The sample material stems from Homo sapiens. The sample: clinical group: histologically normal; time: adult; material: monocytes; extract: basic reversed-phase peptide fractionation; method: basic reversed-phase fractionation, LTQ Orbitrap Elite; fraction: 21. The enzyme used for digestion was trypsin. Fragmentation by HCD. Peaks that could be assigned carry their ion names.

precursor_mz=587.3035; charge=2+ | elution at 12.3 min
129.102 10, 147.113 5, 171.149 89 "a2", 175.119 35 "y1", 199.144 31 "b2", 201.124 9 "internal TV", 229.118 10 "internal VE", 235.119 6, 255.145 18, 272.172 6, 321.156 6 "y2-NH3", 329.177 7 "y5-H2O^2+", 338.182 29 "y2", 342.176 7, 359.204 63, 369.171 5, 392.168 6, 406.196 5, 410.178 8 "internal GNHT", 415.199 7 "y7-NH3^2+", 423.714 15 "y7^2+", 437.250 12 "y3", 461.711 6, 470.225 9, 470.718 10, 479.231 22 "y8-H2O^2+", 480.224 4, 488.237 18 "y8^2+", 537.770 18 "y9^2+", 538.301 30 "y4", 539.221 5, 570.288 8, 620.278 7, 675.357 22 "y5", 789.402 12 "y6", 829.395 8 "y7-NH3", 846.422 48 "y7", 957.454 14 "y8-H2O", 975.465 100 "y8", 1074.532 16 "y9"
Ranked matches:
1. VVEGNHTVYR	0.99
Chemical formula: C51H80N16O16; Precursor error: -1.2 ppm; Share of listed intensity explained: 76%; Bond coverage: 9 of 9; Protein: Cytohesin-1 (CYTH1, Q15438); Residues: 347-356; Residues whose order the peaks leave open: none